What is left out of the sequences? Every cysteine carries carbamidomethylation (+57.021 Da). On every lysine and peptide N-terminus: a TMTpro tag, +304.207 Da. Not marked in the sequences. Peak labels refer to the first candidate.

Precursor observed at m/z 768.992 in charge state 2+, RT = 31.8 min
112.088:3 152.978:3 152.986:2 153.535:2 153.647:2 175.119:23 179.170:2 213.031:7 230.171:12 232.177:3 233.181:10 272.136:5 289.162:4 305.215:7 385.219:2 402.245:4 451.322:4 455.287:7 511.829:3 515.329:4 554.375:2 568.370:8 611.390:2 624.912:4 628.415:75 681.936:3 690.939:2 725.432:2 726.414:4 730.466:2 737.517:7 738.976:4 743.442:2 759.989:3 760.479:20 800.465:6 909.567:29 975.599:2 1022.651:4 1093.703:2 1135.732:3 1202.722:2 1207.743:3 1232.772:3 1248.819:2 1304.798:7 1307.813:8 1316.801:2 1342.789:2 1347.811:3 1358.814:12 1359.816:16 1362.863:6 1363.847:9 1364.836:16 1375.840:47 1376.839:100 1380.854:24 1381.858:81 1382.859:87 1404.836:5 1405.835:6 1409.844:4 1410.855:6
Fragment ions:
175.119  y1
289.162  y2
402.245  y3
515.329  y4
628.415  y5
743.442  y6
800.465  y7
737.517  b1
909.567  b3
1022.651  b4
511.829  b4 2+
1135.732  b5
568.370  b5 2+
1248.819  b6
624.912  b6 2+
1362.863  b7
681.936  b7 2+
272.136  y2-NH3
385.219  y3-NH3
611.390  y5-NH3
725.432  y6-H2O
726.414  y6-NH3
759.989  parent-H2O 2+
760.479  parent-NH3 2+
455.287  int(DLLL)
112.088  imm(R-NH3)
305.215  tag ion
Sequences that fit:
* KGDLLLNR | 0.99
Calculated monoisotopic mass: 1535.9645 Da
Species: Homo sapiens
Neutral mass: 1535.969 Da

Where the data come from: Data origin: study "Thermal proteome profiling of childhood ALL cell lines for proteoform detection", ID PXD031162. The sample derives from Homo sapiens. Conditions of this sample: material: cells; health: childhood B cell precursor acute lymphoblastic leukemia; extract: soluble protein after heat treatment; fraction: 56. Enzyme: trypsin. Instrument = Q Exactive HF; fragmentation = HCD.